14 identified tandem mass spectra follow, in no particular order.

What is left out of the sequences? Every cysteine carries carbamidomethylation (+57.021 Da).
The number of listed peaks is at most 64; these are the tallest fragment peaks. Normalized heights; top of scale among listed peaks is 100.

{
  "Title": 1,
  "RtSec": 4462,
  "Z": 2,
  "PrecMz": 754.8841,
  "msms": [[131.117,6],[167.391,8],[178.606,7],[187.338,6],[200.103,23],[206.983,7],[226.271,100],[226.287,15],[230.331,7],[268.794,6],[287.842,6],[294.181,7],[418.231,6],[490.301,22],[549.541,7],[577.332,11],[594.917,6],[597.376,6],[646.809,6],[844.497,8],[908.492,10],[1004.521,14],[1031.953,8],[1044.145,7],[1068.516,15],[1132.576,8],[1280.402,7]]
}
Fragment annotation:
b3: 200.103
y2: 294.181
y4: 490.301
y5: 577.332
y8: 908.492
y9-CH4SO: 1004.521
y9: 1068.516
y10-CH4SO: 1132.576
Best hit: GAALQCAM[+15.9949]LSPVFK (0.90)

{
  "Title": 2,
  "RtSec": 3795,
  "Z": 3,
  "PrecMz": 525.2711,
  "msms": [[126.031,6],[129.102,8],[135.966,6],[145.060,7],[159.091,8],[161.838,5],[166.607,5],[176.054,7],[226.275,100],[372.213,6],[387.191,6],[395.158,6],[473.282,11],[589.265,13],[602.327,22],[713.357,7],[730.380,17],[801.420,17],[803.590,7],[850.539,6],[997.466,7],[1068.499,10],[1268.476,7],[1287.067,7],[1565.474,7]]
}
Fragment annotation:
y4: 473.282
b6: 589.265
y5: 602.327
y6-NH3: 713.357
y6: 730.380
y7: 801.420
Best hit: AM[+15.9949]EGALLAAQEQVAR (0.90)

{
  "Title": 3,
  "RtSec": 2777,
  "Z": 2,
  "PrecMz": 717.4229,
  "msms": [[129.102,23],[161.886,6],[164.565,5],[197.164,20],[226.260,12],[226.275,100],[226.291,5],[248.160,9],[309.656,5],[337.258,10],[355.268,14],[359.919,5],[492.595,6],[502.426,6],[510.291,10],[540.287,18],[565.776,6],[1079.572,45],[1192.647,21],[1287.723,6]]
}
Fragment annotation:
y1-H2O: 129.102
y2: 248.160
b3-H2O: 337.258
b3: 355.268
y4: 510.291
y10^2: 540.287
y10: 1079.572
y11: 1192.647
b12: 1287.723
Best hit: KILPANTSVYVTK (0.90)

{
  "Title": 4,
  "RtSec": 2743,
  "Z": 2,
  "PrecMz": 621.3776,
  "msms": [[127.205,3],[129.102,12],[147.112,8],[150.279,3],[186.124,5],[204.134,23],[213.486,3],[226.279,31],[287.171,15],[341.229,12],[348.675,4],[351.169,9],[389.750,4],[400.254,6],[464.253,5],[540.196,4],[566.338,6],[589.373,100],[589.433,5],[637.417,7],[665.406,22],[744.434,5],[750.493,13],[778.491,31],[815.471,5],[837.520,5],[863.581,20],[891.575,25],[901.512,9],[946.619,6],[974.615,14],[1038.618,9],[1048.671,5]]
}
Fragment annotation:
y1-H2O: 129.102
y1: 147.112
y2-H2O: 186.124
y2: 204.134
y3-CH4SO: 287.171
b3: 341.229
y3: 351.169
b8^2: 389.750
y4-CH4SO: 400.254
y4: 464.253
b6: 566.338
precursor-CH4SO^2: 589.373
a7: 637.417
b7: 665.406
a8: 750.493
b8: 778.491
y9-CH4SO: 837.520
a9: 863.581
b9: 891.575
y9: 901.512
b10-CH4SO: 974.615
b10: 1038.618
Best hit: ALRPGAVILM[+15.9949]GK (0.90)

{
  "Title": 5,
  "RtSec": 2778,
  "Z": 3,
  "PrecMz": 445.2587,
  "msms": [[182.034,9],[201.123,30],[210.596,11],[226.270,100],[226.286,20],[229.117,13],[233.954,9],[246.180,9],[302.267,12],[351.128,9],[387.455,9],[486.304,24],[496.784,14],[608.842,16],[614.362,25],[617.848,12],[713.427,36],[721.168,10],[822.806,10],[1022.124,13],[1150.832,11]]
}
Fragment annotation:
a2: 201.123
b2: 229.117
y4: 486.304
y9^2: 496.784
y11-H2O^2: 608.842
y5: 614.362
y11^2: 617.848
y6: 713.427
Best hit: VELAAHVQPITR (0.99)

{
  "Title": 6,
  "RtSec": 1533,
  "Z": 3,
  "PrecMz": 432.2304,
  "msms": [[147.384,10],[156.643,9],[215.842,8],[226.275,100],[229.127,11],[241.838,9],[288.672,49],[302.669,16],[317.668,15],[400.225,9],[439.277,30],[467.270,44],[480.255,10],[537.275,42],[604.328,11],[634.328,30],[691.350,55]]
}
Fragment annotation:
b6^2: 302.669
y6^2: 317.668
a5: 439.277
b5: 467.270
y4: 480.255
y5: 537.275
b6: 604.328
y6: 634.328
y7: 691.350
Best hit: GRGPVHGPGGFTR (0.90)

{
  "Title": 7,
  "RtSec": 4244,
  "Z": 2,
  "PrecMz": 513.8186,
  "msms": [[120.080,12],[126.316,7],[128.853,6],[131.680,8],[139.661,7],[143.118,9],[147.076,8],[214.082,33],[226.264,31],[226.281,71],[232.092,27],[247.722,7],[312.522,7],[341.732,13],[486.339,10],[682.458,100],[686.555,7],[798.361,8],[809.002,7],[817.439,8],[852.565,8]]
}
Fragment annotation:
a2: 147.076
b3-H2O: 214.082
b3: 232.092
y6^2: 341.732
y4: 486.339
y6: 682.458
y8: 852.565
Best hit: SSGLPVVLVR (0.90)

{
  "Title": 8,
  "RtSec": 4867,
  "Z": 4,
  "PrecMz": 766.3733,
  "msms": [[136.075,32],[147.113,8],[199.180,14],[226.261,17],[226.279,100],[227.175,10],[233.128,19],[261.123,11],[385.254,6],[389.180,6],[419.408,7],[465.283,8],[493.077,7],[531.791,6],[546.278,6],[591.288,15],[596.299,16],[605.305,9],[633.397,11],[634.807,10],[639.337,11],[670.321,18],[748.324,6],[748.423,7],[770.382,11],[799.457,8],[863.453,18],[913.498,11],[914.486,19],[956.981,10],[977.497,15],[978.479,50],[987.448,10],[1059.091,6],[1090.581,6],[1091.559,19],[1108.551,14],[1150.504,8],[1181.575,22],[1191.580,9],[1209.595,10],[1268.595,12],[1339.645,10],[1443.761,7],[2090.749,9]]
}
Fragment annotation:
imm Y: 136.075
y3: 385.254
y10^2: 591.288
y11^2: 634.807
y12^2: 670.321
b6: 748.324
y14^2: 770.382
y17^2: 956.981
b9: 987.448
b10: 1150.504
y10: 1181.575
y11: 1268.595
y12: 1339.645
Best hit: DKEFNNPAAYPYLTVASPSCHDVTPLR (0.90)

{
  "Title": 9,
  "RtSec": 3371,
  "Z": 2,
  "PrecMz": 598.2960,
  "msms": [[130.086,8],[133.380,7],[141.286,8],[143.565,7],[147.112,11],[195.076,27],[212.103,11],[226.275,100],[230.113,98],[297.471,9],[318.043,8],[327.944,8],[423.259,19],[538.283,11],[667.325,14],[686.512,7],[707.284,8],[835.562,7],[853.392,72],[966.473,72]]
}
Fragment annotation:
y1-NH3: 130.086
y1: 147.112
b2-H2O: 212.103
b2: 230.113
y3: 423.259
y4: 538.283
y5: 667.325
y7: 853.392
y8: 966.473
Best hit: TQIGEEDYLK (0.99)

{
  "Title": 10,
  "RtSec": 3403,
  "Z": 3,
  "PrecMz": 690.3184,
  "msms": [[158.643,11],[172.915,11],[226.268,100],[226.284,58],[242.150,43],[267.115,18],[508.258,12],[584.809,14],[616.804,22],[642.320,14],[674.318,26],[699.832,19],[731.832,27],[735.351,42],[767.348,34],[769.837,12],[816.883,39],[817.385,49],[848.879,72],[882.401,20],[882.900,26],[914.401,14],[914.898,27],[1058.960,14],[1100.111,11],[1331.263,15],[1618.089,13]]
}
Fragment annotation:
b3: 242.150
y10-CH4SO^2: 584.809
y10^2: 616.804
y11-CH4SO^2: 642.320
y11^2: 674.318
y12-CH4SO^2: 699.832
y12^2: 731.832
y5: 735.351
y13^2: 767.348
y14-CH4SO^2: 816.883
y14-CH4SO^2 13C: 817.385
y14^2: 848.879
y15-CH4SO^2: 882.401
y15-CH4SO^2 13C: 882.900
y15^2: 914.401
y15^2 13C: 914.898
Best hit: AGLMYADDTPVEAM[+15.9949]REQR (0.90)

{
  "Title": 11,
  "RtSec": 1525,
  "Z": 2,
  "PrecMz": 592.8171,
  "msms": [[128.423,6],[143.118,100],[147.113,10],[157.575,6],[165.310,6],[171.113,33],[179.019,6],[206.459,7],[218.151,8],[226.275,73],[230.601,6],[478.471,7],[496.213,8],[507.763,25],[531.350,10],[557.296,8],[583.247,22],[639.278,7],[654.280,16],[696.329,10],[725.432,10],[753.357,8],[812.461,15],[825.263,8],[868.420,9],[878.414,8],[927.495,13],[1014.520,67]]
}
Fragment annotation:
a2: 143.118
y1: 147.113
b2: 171.113
y2: 218.151
y10^2: 507.763
y5: 531.350
y11^2: 557.296
b7: 654.280
y7: 725.432
b8: 753.357
y8: 812.461
y9: 927.495
y10: 1014.520
Best hit: AVSDSGHVITAK (0.99)

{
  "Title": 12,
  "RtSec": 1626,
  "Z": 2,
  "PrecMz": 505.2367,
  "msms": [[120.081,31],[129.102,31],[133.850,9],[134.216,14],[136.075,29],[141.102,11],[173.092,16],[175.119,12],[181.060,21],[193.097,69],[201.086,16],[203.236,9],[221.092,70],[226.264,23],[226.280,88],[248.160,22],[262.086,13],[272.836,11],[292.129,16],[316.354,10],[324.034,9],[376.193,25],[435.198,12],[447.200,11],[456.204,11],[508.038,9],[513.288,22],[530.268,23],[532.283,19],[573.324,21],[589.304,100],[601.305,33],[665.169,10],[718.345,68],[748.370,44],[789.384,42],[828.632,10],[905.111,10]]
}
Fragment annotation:
imm Y: 136.075
internal-AE-CO: 173.092
y1: 175.119
a2: 193.097
internal-AE: 201.086
b2: 221.092
b3: 292.129
y4: 376.193
y6: 532.283
y7: 589.304
y8: 718.345
y9: 789.384
Best hit: GYAEGGVGSGR (0.99)

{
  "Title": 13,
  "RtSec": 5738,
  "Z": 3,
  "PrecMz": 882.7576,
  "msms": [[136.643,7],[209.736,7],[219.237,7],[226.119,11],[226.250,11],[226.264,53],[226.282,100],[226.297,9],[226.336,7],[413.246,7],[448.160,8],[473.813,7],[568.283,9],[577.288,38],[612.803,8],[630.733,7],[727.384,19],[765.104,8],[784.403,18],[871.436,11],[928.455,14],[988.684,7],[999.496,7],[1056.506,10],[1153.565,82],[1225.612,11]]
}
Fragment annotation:
internal-APG: 226.119
y13-H2O^2: 568.283
y13^2: 577.288
y14^2: 612.803
y7: 727.384
y8: 784.403
y9: 871.436
y10: 928.455
y11: 999.496
y12: 1056.506
y13: 1153.565
Best hit: DGTM[+15.9949]LLEFATANAAAPGAGSGPAGNVNR (0.90)

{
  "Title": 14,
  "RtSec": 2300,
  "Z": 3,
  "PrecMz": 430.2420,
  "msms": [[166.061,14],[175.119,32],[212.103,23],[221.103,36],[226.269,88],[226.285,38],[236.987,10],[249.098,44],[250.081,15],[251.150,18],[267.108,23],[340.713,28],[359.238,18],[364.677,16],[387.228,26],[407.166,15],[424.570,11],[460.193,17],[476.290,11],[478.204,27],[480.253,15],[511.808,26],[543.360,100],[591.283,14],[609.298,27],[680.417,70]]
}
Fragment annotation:
y1: 175.119
b2-H2O: 249.098
internal-IH: 251.150
b2: 267.108
y6^2: 340.713
y3: 359.238
b7-H2O^2: 364.677
y11^3: 387.228
b4-H2O: 407.166
precursor-NH3^3: 424.570
y9^2: 476.290
b5-H2O: 478.204
y10^2: 511.808
y5: 543.360
b6-H2O: 591.283
b6: 609.298
y6: 680.417
Best hit: EHASAIHLALAR (0.99)

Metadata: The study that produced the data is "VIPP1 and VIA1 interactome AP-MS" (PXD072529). The study's record names Synechocystis sp. PCC 6803 and Chlamydomonas reinhardtii. The study identifies interaction partners of the chloroplast protein VIA1 and the thylakoid remodelling factor VIPP1, using FLAG and anti-VIPP1 co-immunoprecipitation with mass spectrometry in Chlamydomonas reinhardtii under standard and high light, in wild type and via1 backgrounds, with bead-only or untagged controls. A FLAG IP of a tagged VIA1 ortholog in Synechocystis sp. PCC 6803 tests conservation. Conditions of this sample: extract: co-immunoprecipitation eluate, in-gel trypsin digest. The peptides come from proteins digested with trypsin. Fragmentation technique: HCD.